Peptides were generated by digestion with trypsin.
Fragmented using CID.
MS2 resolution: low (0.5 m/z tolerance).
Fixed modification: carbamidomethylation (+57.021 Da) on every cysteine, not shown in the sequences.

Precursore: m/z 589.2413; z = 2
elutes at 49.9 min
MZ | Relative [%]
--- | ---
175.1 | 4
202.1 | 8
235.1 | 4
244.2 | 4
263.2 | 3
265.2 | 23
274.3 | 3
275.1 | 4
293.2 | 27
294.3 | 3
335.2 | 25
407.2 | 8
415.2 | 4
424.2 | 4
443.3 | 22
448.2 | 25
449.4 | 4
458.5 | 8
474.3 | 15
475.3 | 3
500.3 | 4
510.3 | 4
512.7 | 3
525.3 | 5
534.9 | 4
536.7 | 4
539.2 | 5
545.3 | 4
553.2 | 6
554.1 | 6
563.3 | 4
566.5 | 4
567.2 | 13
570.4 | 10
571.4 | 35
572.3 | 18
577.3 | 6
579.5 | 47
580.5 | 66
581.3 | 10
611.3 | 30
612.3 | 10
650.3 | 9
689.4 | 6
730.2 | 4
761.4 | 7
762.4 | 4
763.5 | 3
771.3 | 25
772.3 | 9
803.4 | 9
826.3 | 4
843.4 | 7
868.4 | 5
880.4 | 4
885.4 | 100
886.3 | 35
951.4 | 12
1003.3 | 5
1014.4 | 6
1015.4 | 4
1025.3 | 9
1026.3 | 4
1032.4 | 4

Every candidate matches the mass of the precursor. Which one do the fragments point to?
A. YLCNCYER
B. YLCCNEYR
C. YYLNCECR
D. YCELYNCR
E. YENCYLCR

The answer is YENCYLCR, option E. Count the b and y ions that match: 3 for A, 4 for B, 6 for C, 8 for D and 14 for E.

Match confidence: confident, 99%
Ion assignments: 175.1 = y1; 265.2 = a2; 275.1 = b2-H2O; 293.2 = b2; 335.2 = y2; 407.2 = b3; 443.3 = y6 2+; 448.2 = y3; 449.4 = y3 isotope; 539.2 = a4; 567.2 = b4; 580.5 = parent-H2O 2+; 611.3 = y4; 612.3 = y4 isotope; 730.2 = b5; 771.3 = y5; 772.3 = y5 isotope; 826.3 = b6-NH3; 843.4 = b6; 868.4 = y6-NH3; 885.4 = y6; 886.3 = y6 isotope; 1003.3 = b7; 1014.4 = y7; 1015.4 = y7 isotope